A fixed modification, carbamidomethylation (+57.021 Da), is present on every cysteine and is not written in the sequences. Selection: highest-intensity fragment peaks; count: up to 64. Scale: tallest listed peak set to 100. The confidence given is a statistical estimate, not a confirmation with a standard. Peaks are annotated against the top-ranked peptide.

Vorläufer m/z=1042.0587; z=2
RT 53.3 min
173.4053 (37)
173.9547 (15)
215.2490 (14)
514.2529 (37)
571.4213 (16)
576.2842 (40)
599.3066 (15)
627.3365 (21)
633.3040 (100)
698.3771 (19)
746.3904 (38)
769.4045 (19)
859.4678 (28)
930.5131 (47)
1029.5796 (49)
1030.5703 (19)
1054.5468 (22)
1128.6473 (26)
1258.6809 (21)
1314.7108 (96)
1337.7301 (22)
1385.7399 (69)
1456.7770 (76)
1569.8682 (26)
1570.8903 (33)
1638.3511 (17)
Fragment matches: 514.2529: b5; 576.2842: y6; 627.3365: b6; 633.3040: y7; 698.3771: b7; 746.3904: y8; 769.4045: b8; 859.4678: y9; 930.5131: y10; 1029.5796: y11; 1054.5468: b11; 1128.6473: y12; 1314.7108: y14; 1337.7301: b14; 1385.7399: y15; 1456.7770: y16; 1569.8682: y17
Possible identities: {"GVDLEIAAGEVVALLGPSGMGK": 0.99}
Elemental formula: C91H155N23O30S | Precursor mass error: -0.1 ppm | Explained intensity: 80% | Protein match: Lipoprotein-releasing system ATP-binding protein LolD (lolD, A0A0D8FTW8) | Protein positions: 31-52 | Protein's organism: Ferrimicrobium acidiphilum | Neutral mass: 2082.103 Da

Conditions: The analysed material came from Ferrimicrobium acidiphilum DSM 19497. The study asks which respiratory proteins let the acidophilic actinobacterium Ferrimicrobium acidiphilum oxidise extracellular ferrous iron, combining in situ absorbance kinetics on intact cells with genomic and proteomic analysis. For the proteome, a single cell pellet was digested and fractionated offline into 12 fractions, each analysed by LC-MS/MS. Experimental condition: strain: DSM 19497; material: cells. Protein digestion was performed with trypsin. Measured on Orbitrap Fusion (HCD).